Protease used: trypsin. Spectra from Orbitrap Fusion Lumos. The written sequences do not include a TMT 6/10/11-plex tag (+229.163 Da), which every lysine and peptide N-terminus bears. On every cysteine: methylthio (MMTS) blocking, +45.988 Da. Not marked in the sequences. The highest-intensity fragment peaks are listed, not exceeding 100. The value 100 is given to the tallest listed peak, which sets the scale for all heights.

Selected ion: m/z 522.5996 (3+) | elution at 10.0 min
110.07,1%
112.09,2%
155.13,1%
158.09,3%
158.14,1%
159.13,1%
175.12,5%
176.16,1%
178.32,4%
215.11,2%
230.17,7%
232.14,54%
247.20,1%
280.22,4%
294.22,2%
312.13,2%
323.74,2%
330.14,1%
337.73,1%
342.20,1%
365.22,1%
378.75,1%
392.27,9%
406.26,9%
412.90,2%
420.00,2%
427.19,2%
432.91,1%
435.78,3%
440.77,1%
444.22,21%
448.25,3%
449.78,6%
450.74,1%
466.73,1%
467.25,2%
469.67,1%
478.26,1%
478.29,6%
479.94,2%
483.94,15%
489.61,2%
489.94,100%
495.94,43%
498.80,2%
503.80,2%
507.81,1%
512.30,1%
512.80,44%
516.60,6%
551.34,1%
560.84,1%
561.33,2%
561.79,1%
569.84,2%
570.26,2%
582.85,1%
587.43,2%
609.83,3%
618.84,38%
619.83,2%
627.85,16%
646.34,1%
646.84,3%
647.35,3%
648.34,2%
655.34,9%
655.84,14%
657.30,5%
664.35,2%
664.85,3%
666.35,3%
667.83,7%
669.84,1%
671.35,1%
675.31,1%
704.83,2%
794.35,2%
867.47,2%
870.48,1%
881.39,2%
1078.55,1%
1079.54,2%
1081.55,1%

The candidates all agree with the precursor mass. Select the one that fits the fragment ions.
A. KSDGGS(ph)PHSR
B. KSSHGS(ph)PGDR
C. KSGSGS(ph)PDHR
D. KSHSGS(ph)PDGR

Choice D (KSHSGS(ph)PDGR). Tally of matched b and y ions: 4 for A, 8 for B, 4 for C and 11 for D.

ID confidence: 99%
Annotated peaks:
ion	m/z
imm H	110.07
imm R-NH3	112.09
y1-NH3+	158.09
y1+	175.12
y2-NH3+	215.11
intact tag	230.17
y2+	232.14
b1++	294.22
internal SHS	312.13
y3-NH3+	330.14
b2++	337.73
b3++	406.26
y4-NH3+	427.19
b4-H2O++	440.77
y4+	444.22
b4++	449.78
b5++	478.29
parent-H3PO4+++	489.94
b6-H3PO4++	512.80
parent-H2O+++	516.60
b7-H3PO4++	561.33
b6++	561.79
y6-H3PO4+	570.26
b1+	587.43
b8-H3PO4++	618.84
b9-H3PO4++	647.35
y7-H3PO4+	657.30
b8++	667.83
y8-H3PO4+	794.35
y9-H3PO4+	881.39